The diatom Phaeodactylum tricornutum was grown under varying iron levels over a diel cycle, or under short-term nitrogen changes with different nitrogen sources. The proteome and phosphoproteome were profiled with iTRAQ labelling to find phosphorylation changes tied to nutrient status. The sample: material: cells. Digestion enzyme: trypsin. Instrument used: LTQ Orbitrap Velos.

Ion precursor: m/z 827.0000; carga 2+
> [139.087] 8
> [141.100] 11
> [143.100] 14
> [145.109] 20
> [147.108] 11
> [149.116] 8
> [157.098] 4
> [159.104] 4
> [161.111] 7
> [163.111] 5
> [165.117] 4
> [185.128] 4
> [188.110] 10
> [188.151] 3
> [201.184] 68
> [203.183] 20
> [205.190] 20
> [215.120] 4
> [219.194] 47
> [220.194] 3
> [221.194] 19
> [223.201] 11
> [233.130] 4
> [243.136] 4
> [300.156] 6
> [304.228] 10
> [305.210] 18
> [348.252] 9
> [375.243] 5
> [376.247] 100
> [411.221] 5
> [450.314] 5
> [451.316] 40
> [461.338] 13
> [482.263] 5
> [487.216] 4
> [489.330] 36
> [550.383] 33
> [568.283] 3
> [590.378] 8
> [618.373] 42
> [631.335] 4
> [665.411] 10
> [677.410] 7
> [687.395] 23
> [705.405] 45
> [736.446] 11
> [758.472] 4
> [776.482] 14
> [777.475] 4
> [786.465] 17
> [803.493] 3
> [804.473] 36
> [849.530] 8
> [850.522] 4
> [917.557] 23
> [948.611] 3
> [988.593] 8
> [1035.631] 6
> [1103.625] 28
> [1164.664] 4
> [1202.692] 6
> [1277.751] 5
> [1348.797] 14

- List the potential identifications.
  (itraq8)-ALESVLADVK(itraq8)
Probability: 99%

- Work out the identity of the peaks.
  [(451.316, "y(1)"), (550.383, "y(2)"), (665.411, "y(3)"), (736.446, "y(4)"), (849.530, "y(5)"), (1035.631, "y(7)"), (1164.664, "y(8)"), (1277.751, "y(9)"), (376.247, "b(1)"), (489.330, "b(2)"), (618.373, "b(3)"), (705.405, "b(4)"), (804.473, "b(5)"), (917.557, "b(6)"), (988.593, "b(7)"), (1103.625, "b(8)"), (1202.692, "b(9)"), (687.395, "b(4)-H2O"), (786.465, "b(5)-H2O"), (348.252, "a(1)"), (461.338, "a(2)"), (590.378, "a(3)"), (677.410, "a(4)"), (776.482, "a(5)"), (185.128, "internal LA"), (300.156, "internal LAD"), (305.210, "tag ion")]

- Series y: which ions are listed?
  y1, y2, y3, y4, y5, y7, y8 and y9.